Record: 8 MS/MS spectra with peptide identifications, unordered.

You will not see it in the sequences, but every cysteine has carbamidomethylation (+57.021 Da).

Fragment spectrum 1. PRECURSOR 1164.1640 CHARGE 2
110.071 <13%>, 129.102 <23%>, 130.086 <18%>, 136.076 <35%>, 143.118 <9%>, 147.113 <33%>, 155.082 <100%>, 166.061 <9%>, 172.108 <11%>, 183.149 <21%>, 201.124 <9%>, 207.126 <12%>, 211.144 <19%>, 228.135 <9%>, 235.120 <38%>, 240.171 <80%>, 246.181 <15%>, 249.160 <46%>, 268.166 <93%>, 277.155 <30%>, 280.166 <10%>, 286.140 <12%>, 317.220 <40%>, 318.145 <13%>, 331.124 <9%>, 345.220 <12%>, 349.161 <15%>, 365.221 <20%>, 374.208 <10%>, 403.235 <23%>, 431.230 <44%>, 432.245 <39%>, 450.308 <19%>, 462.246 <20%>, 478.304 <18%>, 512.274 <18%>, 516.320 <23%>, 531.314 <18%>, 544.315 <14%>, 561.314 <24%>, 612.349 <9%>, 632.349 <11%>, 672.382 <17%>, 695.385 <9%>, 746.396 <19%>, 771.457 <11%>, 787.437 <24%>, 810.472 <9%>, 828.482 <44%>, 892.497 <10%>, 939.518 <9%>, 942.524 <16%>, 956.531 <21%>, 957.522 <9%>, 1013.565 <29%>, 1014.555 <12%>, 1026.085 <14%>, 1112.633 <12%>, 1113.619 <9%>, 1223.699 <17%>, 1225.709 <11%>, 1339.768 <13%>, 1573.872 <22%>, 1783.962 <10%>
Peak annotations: H immonium 110.071, y1-H2O 129.102, y1-NH3 130.086, Y immonium 136.076, y1 147.113, PG internal 155.082, LP-CO internal 183.149, SL internal 201.124, PH-CO internal 207.126, LP internal 211.144, NL internal 228.135, PH internal 235.120, y2 246.181, a2 249.160, LPG internal 268.166, b2 277.155, VDA internal 286.140, y3 317.220, PHN internal 349.161, PGIP internal 365.221, b3 374.208, a4 403.235, b4 431.230, y4 432.245, LPHN internal 462.246, PGIPL internal 478.304, PSLVD internal 512.274, a5 516.320, y5 531.314, b5 544.315, PHNLV internal 561.314, PHNLVA internal 632.349, PLPHNL internal 672.382, y15++ 787.437, y8-H2O 810.472, y8 828.482, y17++ 892.497, y9 942.524, y10 1013.565, y20++ 1026.085, y11 1112.633, y12 1225.709, y13 1339.768, y15 1573.872
Best hit: YLPGIPLPHNLVANPSLVDAVK - firm, 99%
Theoretical neutral mass: 2326.3049 Da
Mass error: +3.7 ppm
Protein's organism: Neurospora crassa
Residues whose order the peaks leave open: Y1-L2, P6-L7, P8-H9, P15-L17

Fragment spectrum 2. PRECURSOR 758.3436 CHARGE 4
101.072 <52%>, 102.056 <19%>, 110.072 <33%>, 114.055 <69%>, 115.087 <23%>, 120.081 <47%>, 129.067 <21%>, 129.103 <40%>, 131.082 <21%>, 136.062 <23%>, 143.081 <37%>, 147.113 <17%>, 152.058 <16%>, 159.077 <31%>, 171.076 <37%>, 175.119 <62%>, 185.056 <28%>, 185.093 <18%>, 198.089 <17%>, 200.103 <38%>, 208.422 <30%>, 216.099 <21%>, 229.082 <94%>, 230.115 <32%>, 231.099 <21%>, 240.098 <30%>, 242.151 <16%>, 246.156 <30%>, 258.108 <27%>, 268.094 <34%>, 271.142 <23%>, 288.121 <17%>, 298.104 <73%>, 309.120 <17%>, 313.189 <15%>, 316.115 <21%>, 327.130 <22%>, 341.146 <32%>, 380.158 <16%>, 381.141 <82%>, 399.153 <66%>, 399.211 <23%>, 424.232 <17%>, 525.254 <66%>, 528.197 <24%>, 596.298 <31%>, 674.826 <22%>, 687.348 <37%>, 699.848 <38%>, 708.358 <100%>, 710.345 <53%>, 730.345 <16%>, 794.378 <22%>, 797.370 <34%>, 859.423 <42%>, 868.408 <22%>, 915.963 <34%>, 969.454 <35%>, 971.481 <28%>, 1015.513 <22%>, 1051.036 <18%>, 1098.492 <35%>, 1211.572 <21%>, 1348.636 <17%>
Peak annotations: Q immonium 101.072, E immonium 102.056, H immonium 110.072, b1 114.055, AA-CO internal 115.087, AG internal 129.067, SA-CO internal 131.082, AA internal 143.081, SA internal 159.077, y1 175.119, QS-H2O internal 198.089, AQ internal 200.103, QS internal 216.099, b2 229.082, SAA internal 230.115, TE internal 231.099, EQ-H2O internal 240.098, QL internal 242.151, EQ internal 258.108, AAQ internal 271.142, a3 288.121, b3-H2O 298.104, AQL internal 313.189, b3 316.115, b4-H2O 399.153, y3 399.211, y5-H3PO4 525.254, b5-H2O 528.197, y13-H3PO4++ 674.826, y8-H3PO4 797.370, y16-H3PO4++ 859.423, y9-H3PO4 868.408, y17-H3PO4++ 915.963, y10-H3PO4 969.454, y19-H3PO4++ 1015.513, y20-H3PO4++ 1051.036, y11-H3PO4 1098.492, y12-H3PO4 1211.572, y13-H3PO4 1348.636
Best hit: [Acetyl]-ADSTEQSAAAQLLQQHLETASNAGS[Phospho]SHR - good, 95%
Theoretical neutral mass: 3029.3476 Da
Mass error: -0.8 ppm
Protein's organism: Neurospora crassa
Residues whose order the peaks leave open: T4-S25, S26-H27

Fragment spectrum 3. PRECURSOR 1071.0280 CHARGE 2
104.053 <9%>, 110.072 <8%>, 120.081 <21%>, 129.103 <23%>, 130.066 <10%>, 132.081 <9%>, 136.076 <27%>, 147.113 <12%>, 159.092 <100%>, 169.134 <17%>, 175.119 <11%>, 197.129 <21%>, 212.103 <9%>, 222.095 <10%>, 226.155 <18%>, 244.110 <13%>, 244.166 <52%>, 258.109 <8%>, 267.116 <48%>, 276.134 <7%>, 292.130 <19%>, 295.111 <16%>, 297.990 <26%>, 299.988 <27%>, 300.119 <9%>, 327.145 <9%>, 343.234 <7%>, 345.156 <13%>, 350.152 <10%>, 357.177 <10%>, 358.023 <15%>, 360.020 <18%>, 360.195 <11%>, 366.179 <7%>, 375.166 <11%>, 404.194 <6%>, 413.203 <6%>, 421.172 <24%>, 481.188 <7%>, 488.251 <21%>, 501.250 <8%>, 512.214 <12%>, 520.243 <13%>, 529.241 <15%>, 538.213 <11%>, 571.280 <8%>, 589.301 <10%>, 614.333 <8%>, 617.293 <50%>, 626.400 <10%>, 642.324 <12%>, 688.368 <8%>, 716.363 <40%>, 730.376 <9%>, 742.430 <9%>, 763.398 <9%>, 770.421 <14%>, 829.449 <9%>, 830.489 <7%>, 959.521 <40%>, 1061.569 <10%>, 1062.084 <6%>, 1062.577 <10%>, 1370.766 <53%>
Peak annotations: M immonium 104.053, y1-H2O 129.103, Y immonium 136.076, y1 147.113, W immonium 159.092, y2-H2O 226.155, y2 244.166, a2 267.116, b2 295.111, WGT-H2O internal 327.145, y3 343.234, WGT internal 345.156, QEV internal 357.177, PVY internal 360.195, YQE internal 421.172, b3 481.188, PVYQ internal 488.251, VYQE internal 520.243, b4 538.213, PVYQE internal 617.293, PVYQEV internal 716.363, y6 763.398, y8 959.521
Best hit: MYWGTSETLLPVYQEVPK - good, 90%
Theoretical neutral mass: 2140.0551 Da
Mass error: -6.4 ppm
Protein's organism: Neurospora crassa
Residues whose order the peaks leave open: M1-Y2, T5-L10, P11-V12, Y13-E15

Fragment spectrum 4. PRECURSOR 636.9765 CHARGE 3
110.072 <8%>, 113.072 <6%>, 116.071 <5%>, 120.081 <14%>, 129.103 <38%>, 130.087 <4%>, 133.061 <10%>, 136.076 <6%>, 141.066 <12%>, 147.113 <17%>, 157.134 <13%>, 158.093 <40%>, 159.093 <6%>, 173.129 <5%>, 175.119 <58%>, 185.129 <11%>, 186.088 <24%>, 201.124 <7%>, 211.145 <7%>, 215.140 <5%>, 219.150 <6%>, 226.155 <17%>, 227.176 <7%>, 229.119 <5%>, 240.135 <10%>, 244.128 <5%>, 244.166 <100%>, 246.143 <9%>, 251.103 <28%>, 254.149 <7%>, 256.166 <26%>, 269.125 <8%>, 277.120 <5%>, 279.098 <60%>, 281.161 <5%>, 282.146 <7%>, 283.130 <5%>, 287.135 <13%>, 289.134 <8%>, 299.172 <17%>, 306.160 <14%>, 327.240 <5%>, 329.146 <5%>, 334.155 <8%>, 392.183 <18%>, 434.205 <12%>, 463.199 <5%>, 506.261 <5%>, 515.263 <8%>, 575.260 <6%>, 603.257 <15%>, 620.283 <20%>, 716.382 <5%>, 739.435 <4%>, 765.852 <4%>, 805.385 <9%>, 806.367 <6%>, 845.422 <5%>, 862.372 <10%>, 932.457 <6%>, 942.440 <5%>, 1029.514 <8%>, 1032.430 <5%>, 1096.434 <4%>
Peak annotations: F immonium 120.081, y1-H2O 129.103, y1-NH3 130.087, y1 147.113, a2 158.093, b2 186.088, y2-H2O 226.155, y2 244.166, b3-H2O 281.161, b3-NH3 282.146, b3 299.172, y4 506.261, y8 806.367
Best hit: NALTGLSM[Oxidation]GGGKGGADFDPK - good, 90%
Theoretical neutral mass: 1907.9047 Da
Mass error: +1.5 ppm
Protein's organism: Neurospora crassa
Residues whose order the peaks leave open: N1-A2, T4-K12, G13-D16, F17-D18

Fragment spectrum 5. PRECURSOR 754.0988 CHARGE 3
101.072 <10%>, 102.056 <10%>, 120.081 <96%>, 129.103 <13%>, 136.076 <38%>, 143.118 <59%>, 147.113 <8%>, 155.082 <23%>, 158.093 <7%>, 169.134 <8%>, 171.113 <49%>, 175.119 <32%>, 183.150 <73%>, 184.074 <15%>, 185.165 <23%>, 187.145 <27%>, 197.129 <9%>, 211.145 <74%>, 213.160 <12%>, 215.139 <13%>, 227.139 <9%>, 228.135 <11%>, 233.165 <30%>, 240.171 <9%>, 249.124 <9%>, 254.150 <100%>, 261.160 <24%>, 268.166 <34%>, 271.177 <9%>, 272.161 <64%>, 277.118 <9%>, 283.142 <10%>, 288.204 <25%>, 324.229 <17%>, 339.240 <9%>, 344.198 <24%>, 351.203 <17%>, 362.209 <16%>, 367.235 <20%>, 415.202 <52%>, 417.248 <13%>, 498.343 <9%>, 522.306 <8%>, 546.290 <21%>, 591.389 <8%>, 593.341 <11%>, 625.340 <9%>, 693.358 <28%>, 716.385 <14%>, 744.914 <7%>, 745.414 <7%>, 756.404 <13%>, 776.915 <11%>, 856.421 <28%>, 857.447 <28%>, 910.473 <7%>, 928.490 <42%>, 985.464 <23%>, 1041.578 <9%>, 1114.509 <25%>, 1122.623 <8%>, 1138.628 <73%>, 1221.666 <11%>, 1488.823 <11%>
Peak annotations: F immonium 120.081, Y immonium 136.076, a2 143.118, PG internal 155.082, y1-NH3 158.093, b2 171.113, y1 175.119, IP-CO internal 183.150, IT-CO internal 187.145, IT-H2O internal 197.129, IP internal 211.145, IT internal 215.139, FI-CO internal 233.165, b3-H2O 254.150, FI internal 261.160, IPG internal 268.166, y2-NH3 271.177, b3 272.161, y2 288.204, IPI internal 324.229, b4-H2O 367.235, PGIM[Oxidation] internal 415.202, y4 522.306, PIATY internal 546.290, PIIPGI internal 591.389, y5 593.341, PGIM[Oxidation]PI internal 625.340, y14-CH4SO++ 744.914, y14-CH4SO++ M+1 745.414, y6 756.404, y14++ 776.915, y7 857.447, y8-H2O 910.473, y8 928.490, y9 1041.578, y10 1138.628, y11-CH4SO 1221.666, y14-CH4SO 1488.823
Best hit: GITIPIIPGIM[Oxidation]PIATYASFIR - firm, 98%
Theoretical neutral mass: 2259.2701 Da
Mass error: +2.0 ppm
Protein's organism: Neurospora crassa
Residues whose order the peaks leave open: G1-I2, I4-I7, P8-M11, S18-F19

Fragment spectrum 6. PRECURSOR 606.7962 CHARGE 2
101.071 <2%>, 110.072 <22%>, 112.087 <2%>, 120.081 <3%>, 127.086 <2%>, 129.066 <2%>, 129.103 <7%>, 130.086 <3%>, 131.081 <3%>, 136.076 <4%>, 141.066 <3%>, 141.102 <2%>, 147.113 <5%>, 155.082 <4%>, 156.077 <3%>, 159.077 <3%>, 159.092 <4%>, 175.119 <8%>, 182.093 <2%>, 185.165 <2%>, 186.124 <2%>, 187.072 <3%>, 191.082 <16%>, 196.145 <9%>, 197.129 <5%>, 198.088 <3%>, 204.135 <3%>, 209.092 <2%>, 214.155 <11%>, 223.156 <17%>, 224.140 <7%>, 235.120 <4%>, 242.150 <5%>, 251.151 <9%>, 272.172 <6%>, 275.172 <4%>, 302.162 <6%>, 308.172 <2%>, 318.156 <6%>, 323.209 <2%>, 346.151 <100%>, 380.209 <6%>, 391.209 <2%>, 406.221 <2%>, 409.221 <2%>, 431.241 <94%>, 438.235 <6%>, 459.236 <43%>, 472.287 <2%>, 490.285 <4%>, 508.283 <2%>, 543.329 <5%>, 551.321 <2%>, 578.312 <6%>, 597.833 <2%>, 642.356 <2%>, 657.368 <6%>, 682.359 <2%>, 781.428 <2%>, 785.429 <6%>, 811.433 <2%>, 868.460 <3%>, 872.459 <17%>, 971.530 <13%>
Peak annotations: y1-H2O 129.103, y1-NH3 130.086, a2 131.081, Y immonium 136.076, b2-H2O 141.066, y1 147.113, b2 159.077, y2-H2O 186.124, b3-H2O 198.088, y2 204.135, y3 275.172, y7++ 406.221, y4 438.235, y5 551.321, y7 811.433, y8 868.460
Best hit: ASGEGPYLYAGK - good, 90%
Theoretical neutral mass: 1211.5823 Da
Mass error: -3.6 ppm
Protein's organism: Neurospora crassa
Residues whose order the peaks leave open: A1-S2, G3-E4, P6-Y7

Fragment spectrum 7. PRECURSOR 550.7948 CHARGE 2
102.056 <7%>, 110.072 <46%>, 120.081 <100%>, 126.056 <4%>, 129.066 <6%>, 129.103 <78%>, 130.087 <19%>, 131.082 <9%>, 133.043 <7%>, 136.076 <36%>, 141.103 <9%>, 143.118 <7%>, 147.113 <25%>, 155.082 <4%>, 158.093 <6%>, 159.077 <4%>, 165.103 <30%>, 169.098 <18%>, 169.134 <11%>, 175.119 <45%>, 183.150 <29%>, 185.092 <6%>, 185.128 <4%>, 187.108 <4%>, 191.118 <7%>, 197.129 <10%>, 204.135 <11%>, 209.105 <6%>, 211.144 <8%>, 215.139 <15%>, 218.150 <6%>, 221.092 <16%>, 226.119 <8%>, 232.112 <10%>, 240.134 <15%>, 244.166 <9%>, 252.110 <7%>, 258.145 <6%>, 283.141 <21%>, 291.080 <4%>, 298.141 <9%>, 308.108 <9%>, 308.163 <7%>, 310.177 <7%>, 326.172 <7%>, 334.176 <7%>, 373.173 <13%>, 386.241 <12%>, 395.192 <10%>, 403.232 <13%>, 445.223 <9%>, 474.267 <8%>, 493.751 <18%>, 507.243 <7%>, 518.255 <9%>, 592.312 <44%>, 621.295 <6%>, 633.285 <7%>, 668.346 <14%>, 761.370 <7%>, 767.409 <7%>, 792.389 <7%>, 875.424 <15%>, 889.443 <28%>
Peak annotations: H immonium 110.072, y1-H2O 129.103, y1-NH3 130.087, Y immonium 136.076, y1 147.113, y2-NH3 187.108, y2 204.135, b2 221.092, b3 334.176, y5 474.267, y7 668.346, y8 767.409
Best hit: YGLVGHNGVGK - good, 90%; LPPAEPGQYK via the M+1 peak - speculative, 5%
Theoretical neutral mass: 1099.5774 Da
Mass error: -2.2 ppm
Protein's organism: Neurospora crassa
Residues whose order the peaks leave open: Y1-G2, G5-H6, N7-V9

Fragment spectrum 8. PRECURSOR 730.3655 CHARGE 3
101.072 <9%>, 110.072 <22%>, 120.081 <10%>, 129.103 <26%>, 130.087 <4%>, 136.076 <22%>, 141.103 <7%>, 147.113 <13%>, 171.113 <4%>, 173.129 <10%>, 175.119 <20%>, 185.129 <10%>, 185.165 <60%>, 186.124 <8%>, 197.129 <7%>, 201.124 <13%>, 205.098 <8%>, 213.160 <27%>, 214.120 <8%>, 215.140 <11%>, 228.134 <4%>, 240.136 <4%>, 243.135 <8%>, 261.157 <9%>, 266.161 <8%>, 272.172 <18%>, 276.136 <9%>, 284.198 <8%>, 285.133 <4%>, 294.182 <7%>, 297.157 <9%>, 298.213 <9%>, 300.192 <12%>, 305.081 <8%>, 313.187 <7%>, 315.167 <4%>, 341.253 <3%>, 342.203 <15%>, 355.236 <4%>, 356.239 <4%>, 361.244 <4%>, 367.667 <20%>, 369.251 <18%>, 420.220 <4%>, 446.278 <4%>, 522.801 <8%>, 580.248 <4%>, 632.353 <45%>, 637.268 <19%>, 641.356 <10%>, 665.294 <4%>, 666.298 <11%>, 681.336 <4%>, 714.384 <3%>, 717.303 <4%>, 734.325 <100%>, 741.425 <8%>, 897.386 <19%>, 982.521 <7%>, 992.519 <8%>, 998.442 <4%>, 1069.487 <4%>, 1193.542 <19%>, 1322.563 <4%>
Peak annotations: Q immonium 101.072, H immonium 110.072, F immonium 120.081, Y immonium 136.076, y1 175.119, a2 185.165, b2 213.160, IE-CO internal 215.140, IE internal 243.135, HK internal 266.161, FH internal 285.133, PAQ internal 297.157, b3 342.203, y7++ 367.667, y4 420.220, y5 580.248, y6 637.268, y7-NH3 717.303, y7 734.325, y8 897.386, y11 1193.542, y12 1322.563
Best hit: VIELFHKEPAQYPGCSGTR - firm, 99%
Theoretical neutral mass: 2188.0735 Da
Mass error: +0.5 ppm
Protein's organism: Neurospora crassa
Residues whose order the peaks leave open: V1-I2, L4-K7, P9-Q11, S16-T18

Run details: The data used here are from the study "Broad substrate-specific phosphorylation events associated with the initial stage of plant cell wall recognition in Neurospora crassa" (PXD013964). The sample comes from Neurospora crassa. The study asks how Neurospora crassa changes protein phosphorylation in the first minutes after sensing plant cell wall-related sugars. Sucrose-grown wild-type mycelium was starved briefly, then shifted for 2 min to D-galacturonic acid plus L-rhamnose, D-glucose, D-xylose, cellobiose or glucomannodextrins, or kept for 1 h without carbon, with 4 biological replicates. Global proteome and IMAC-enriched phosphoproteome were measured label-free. Proteolytic enzyme: trypsin. Note that the instrument was Q Exactive.